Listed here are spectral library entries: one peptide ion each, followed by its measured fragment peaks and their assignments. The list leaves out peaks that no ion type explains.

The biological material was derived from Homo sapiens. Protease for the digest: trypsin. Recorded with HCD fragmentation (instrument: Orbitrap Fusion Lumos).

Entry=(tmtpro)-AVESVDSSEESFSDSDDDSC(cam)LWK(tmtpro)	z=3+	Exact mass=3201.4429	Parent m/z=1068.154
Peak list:
120.08=13.1 = immonium F
199.07=5.9 = internal-ES-H2O
217.08=5.8 = internal-ES
305.21=6.2 = cleaved tag
376.25=15.4 = b1
433.12=7.0 = internal-DSDD
451.32=100.0 = y1
475.32=20.2 = b2
604.36=30.4 = b3
637.40=94.8 = y2
673.38=9.2 = b4-H2O
691.39=30.6 = b4
750.48=25.7 = y3
772.45=9.8 = b5-H2O
790.46=32.0 = b5
905.49=41.2 = b6
910.51=17.3 = y4
992.52=25.7 = b7
997.55=19.4 = y5
1061.54=11.2 = b8-H2O
1079.55=14.8 = b8
1112.57=7.5 = y6
1190.59=6.2 = b9-H2O
1208.60=18.0 = b9
1227.60=8.8 = y7
1337.64=26.3 = b10
1342.63=7.2 = y8
1406.66=13.5 = b11-H2O
1424.67=13.1 = b11
1429.66=8.9 = y9
1544.69=6.7 = y10
1553.73=7.3 = b12-H2O
1554.73=9.1 = b12-H2O+i
1631.72=10.7 = y11
Assignment confidence: 99%

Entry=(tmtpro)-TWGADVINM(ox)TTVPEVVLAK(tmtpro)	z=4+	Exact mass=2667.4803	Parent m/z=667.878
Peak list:
199.11=6.4 = internal-PE-CO
227.10=29.3 = internal-PE
262.09=9.0 = internal-NM(ox)
298.18=3.9 = internal-TVP
326.17=25.3 = internal-VPE
406.26=8.2 = b1
425.24=8.8 = internal-VPEV
451.32=61.3 = y1
522.36=100.0 = y2
592.34=7.2 = b2
635.44=44.4 = y3
649.36=9.4 = b3
720.40=8.7 = b4
734.51=11.7 = y4
835.43=63.6 = b5
934.50=49.1 = b6
1047.58=37.4 = b7
1059.67=13.1 = y7
1161.62=11.5 = b8
1591.81=3.7 = b12-H2O
1592.81=5.4 = b12-NH3
1609.82=3.9 = b12
1610.82=4.5 = b12+i
Assignment confidence: 99%